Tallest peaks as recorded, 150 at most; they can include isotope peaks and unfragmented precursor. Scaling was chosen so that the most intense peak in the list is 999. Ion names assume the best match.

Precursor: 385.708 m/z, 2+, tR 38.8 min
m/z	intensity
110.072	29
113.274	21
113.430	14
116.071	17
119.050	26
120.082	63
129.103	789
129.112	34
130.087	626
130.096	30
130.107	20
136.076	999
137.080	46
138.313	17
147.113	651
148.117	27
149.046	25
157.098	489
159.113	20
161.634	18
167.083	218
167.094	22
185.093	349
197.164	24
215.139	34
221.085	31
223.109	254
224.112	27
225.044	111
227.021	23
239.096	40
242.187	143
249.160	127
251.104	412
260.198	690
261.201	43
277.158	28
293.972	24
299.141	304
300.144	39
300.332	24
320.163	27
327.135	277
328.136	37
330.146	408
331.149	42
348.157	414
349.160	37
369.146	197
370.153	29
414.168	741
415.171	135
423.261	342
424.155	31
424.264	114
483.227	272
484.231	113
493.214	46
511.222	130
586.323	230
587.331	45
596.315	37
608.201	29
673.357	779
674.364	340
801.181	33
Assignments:
m/z 147.113: y1
m/z 260.198: y2
m/z 423.261: y3
m/z 586.323: y4
m/z 673.357: y5
m/z 185.093: b2
m/z 348.157: b3
m/z 511.222: b4
m/z 129.103: y1-H2O
m/z 130.087: y1-NH3
m/z 242.187: y2-H2O
m/z 167.083: b2-H2O
m/z 330.146: b3-H2O
m/z 493.214: b4-H2O
m/z 157.098: a2
m/z 320.163: a3
m/z 483.227: a4
m/z 223.109: internal SY-CO
m/z 249.160: internal YL-CO
m/z 251.104: internal SY
m/z 277.158: internal YL
m/z 299.141: internal YY-CO
m/z 327.135: internal YY
m/z 414.168: internal SYY
m/z 136.076: Y immonium
m/z 137.080: Y immonium isotope
m/z 148.117: y1 isotope
m/z 224.112: internal SY-CO isotope
m/z 261.201: y2 isotope
m/z 300.144: internal YY-CO isotope
m/z 328.136: internal YY isotope
m/z 331.149: b3-H2O isotope
m/z 349.160: b3 isotope
m/z 415.171: internal SYY isotope
m/z 424.264: y3 isotope
m/z 484.231: a4 isotope
m/z 587.331: y4 isotope
m/z 674.364: y5 isotope
Sequences that fit:
#1 PSYYLK (high, 99%)
Mods: none
Share of listed intensity explained: 91%
Cleavages seen: 5 of 5
Taxon: Homo sapiens
Precursor neutral mass: 769.401 Da
Residues whose order the peaks leave open: none

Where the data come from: Species of origin: Homo sapiens. Fragmentation type: HCD.